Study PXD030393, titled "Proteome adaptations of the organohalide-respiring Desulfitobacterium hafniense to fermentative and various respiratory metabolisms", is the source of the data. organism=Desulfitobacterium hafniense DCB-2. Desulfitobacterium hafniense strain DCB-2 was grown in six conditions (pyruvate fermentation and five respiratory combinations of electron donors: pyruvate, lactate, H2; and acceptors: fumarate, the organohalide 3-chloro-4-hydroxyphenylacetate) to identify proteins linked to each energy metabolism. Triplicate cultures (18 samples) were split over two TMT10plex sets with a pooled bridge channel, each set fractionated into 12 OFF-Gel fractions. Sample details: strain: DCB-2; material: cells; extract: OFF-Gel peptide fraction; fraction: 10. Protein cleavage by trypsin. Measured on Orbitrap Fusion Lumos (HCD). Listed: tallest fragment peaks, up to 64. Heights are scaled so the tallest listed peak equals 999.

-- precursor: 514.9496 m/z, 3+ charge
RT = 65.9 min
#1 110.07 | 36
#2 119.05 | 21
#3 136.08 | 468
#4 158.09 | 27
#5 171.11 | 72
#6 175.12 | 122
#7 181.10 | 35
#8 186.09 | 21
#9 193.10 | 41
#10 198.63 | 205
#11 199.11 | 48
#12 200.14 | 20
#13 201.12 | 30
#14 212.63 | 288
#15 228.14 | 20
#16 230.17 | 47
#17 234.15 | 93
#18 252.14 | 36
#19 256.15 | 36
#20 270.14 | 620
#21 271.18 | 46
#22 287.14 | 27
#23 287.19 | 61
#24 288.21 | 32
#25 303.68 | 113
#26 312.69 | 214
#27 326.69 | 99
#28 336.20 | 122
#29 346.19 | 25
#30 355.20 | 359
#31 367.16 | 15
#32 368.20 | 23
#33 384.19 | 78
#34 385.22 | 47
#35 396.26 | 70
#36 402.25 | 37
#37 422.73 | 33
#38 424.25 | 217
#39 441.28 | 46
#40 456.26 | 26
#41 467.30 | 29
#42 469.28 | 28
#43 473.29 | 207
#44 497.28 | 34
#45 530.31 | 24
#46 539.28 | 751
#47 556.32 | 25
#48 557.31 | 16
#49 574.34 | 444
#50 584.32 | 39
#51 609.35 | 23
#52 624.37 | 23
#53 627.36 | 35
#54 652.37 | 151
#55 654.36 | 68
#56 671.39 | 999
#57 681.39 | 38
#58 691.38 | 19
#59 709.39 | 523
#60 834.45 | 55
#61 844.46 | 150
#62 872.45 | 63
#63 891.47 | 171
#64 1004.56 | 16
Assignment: [+229.1629]-GHDLGYPTANLR
Confidence: 0.99
Close rivals: none close
Modified residues: a TMT 6/10/11-plex tag on the N-terminus | Molecular formula: C65[13C]4H108N19[15N]O20 | Monoisotopic mass: 1541.8153 Da | Precursor mass error: +7.5 ppm | Backbone bonds with an ion: 11 of 11 | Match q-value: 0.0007 | Source protein: Riboflavin biosynthesis protein (Dhaf_3672, B8FR02) | Protein positions: 198-209 | Species: Desulfitobacterium hafniense | Residues whose order the peaks leave open: none
Assigned peaks: y1 = 175.12, y2 = 288.21, y3 = 402.25, y4 = 473.29, y5 = 574.34, y6 = 671.39, y6++ = 336.20, y7 = 834.45, y8 = 891.47, y9 = 1004.56, b1 = 287.19, b2 = 424.25, b2++ = 212.63, b3 = 539.28, b3++ = 270.14, b4 = 652.37, b4++ = 326.69, b5 = 709.39, b5++ = 355.20, b6 = 872.45, y1-NH3 = 158.09, y2-NH3 = 271.18, y3-NH3 = 385.22, y4-NH3 = 456.26, y5-H2O = 556.32, y5-NH3 = 557.31, y6-NH3 = 654.36, b5-H2O = 691.38, b5-H2O++ = 346.19, a2 = 396.26, a4 = 624.37, a5 = 681.39, a6 = 844.46, int LG = 171.11, int PT-H2O = 181.10, int AN = 186.09, int PT = 199.11, int NL-CO = 200.14, int NL = 228.14, int TAN = 287.14, int PTAN = 384.19, int PTANL = 497.28, imm H = 110.07, imm Y = 136.08, tag ion = 230.17